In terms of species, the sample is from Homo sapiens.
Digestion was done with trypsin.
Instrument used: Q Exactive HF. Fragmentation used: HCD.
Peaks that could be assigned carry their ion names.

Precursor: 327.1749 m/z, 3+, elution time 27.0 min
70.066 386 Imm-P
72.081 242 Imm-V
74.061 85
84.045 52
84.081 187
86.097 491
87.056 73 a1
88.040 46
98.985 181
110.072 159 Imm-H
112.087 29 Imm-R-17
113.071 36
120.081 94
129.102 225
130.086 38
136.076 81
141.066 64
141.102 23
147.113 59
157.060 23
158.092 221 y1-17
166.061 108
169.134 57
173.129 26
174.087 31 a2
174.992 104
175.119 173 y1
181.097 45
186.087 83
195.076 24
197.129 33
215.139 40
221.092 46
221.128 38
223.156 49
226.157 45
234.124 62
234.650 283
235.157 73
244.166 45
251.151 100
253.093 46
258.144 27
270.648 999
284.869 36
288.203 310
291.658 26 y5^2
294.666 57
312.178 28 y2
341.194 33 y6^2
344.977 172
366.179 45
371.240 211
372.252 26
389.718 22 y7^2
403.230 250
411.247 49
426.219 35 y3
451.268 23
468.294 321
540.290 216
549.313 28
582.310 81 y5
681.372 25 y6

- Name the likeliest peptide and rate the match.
  NSPVGVNHR
Assignment confidence: 99%
Lower-ranked matches: none in contention